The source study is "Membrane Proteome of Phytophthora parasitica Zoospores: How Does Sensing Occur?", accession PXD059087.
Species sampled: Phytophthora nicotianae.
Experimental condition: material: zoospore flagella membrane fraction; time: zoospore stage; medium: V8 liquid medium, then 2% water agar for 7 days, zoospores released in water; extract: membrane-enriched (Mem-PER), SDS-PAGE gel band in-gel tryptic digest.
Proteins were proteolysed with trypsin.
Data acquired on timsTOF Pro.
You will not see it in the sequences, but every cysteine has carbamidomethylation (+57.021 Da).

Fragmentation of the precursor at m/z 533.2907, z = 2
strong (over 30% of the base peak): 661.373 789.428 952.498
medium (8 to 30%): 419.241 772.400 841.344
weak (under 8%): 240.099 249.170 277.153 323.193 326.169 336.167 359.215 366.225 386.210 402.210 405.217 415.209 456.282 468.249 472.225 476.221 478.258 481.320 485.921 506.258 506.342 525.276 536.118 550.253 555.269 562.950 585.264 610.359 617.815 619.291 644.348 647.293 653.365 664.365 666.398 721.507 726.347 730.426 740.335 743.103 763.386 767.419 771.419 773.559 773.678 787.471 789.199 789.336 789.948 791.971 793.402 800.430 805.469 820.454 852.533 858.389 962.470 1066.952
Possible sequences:
1. LYQELPFR	90%
Formula: C51H76N12O13 | Calculated mass: 1064.5655 Da | Error: +1.3 ppm | Bond coverage: 4 of 7 | Measured neutral mass: 1064.567 Da
Interpreted peaks:
m/z 419.241: y_3
m/z 661.373: y_5
m/z 789.428: y_6
m/z 952.498: y_7
m/z 277.153: b_2
m/z 405.217: b_3
m/z 402.210: y_3-17
m/z 644.348: y_5-17
m/z 771.419: y_6-18
m/z 772.400: y_6-17
m/z 386.210: y_6-18^2
m/z 468.249: QELP internal